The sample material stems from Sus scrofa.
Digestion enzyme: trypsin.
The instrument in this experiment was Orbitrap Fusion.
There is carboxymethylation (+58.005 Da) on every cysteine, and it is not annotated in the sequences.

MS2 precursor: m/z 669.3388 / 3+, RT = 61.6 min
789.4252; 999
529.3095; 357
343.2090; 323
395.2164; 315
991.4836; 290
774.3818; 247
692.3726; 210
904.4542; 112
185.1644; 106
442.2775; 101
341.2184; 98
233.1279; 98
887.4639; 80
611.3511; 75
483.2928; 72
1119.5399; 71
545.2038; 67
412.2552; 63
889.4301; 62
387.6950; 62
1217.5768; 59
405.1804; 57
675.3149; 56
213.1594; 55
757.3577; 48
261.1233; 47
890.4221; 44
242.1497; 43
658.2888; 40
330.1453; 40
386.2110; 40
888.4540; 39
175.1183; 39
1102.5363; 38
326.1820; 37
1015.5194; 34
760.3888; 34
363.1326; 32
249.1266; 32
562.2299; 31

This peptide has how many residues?
18 residues.

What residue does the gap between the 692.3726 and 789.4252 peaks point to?
Gap 97.0526: proline (P), residue mass 97.0528.

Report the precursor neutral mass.
Result 2004.995 Da; calc: (m/z − 1.00728) × 3.

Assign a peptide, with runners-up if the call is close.
LVQAAQM[+31.9898]LQSDPYSVPAR (confidence 90%)

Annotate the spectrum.
mz,ion
789.4252,y(7)
529.3095,y(5)
343.2090,y(3)
395.2164,y(7)++
991.4836,y(9)
774.3818,b(7)
692.3726,y(6)
904.4542,y(8)
185.1644,a(2)
442.2775,y(4)
341.2184,b(3)
233.1279,int. PY-CO
887.4639,b(8)
611.3511,b(6)
483.2928,b(5)
1119.5399,y(10)
412.2552,b(4)
1217.5768,b(11)
405.1804,int. QM[+31.9898]L
213.1594,b(2)
757.3577,b(7)-NH3
261.1233,int. PY
242.1497,int. LQ
386.2110,y(7)-H2O++
175.1183,y(1)
326.1820,y(3)-NH3
1015.5194,b(9)
363.1326,int. AQM[+31.9898]

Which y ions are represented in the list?
y1, y3, y4, y5, y6, y7, y8, y9 and y10.